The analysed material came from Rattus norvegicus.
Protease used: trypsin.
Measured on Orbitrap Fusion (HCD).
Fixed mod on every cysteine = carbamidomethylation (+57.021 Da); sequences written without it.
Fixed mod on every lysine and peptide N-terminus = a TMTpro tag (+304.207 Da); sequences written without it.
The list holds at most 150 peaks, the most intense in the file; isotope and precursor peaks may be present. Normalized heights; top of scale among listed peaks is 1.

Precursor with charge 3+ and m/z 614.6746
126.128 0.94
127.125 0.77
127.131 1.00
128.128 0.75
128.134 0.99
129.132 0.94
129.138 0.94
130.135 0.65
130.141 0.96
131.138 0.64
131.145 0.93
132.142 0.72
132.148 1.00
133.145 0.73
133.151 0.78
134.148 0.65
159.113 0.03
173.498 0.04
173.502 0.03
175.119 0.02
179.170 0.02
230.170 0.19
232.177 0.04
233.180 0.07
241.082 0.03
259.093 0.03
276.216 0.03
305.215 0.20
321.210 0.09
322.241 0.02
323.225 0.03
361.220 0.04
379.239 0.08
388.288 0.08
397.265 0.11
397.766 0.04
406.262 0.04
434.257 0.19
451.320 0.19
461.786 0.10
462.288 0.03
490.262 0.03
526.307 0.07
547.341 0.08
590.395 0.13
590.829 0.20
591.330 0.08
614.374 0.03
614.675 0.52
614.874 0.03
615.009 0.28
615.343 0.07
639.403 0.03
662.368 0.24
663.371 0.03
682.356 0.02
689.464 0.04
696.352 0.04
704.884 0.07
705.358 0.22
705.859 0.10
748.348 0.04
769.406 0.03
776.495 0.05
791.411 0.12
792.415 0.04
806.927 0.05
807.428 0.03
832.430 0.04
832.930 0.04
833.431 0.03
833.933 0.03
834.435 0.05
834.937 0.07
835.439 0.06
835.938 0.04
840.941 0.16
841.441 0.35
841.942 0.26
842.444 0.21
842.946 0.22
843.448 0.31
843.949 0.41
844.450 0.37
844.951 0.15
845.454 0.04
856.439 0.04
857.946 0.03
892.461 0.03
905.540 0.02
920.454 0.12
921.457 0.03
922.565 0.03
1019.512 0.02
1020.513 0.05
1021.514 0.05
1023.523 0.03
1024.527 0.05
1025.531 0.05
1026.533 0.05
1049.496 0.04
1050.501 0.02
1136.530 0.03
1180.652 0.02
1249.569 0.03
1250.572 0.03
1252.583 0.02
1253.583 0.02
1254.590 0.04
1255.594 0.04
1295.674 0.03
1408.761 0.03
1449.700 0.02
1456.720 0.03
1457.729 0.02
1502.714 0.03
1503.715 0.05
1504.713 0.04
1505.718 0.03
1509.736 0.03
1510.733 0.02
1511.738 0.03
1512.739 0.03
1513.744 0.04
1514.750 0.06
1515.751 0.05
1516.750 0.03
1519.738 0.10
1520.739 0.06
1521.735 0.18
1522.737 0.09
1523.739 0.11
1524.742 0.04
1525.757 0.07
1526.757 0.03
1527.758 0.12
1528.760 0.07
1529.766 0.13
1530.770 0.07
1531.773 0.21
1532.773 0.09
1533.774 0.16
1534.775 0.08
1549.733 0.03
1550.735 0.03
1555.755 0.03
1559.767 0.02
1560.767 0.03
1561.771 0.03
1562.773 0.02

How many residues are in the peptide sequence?
The peptide is 10 residues long.

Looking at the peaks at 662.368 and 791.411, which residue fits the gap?
Measured gap 129.043 versus residue mass 129.043: a match to glutamate (E).

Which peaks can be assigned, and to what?
- y(1) +K, 451.320
- y(4)^2 +SVR, 397.265
- y(5) +E, 922.565
- y(5)^2, 461.786
- y(6)^2 +E, 526.307
- y(7) +E, 1180.652
- y(7)^2, 590.829
- y(8) +D, 1295.674
- y(9) +L, 1408.761
- y(9)^2, 704.884
- b(1) +E, 434.257
- b(2) +L, 547.341
- b(3) +D, 662.368
- b(4) +E, 791.411
- b(5) +E, 920.454
- b(6) +E, 1049.496
- b(7) +S, 1136.530
- b(9)^2 +VR, 696.352
- y(2)-17, 590.395
- y(3)-17, 689.464
- y(4)-17, 776.495
- y(5)-17, 905.540
- a(1), 406.262
- a(5), 892.461
- precursor^3, 614.675
- tag ion, 305.215
- reporter, 126.128
- reporter, 127.125
- reporter, 127.131
- reporter, 128.128
- reporter, 128.134
- reporter, 129.132
- reporter, 129.138
- reporter, 130.135
- reporter, 130.141
- reporter, 131.138
- reporter, 131.145
- reporter, 132.142
- reporter, 132.148
- reporter, 133.145
- reporter, 133.151
- reporter, 134.148
- y(4)^2 isotope, 397.766
- y(5)^2 isotope, 462.288
- y(7)^2 isotope, 591.330
- precursor^3 isotope, 615.009
- precursor^3 2nd isotope, 615.343
- b(3) isotope, 663.371
- b(4) isotope, 792.415
- b(5) isotope, 921.457
- b(6) isotope, 1050.501

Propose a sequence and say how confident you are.
ELDEEESVRK [0.99]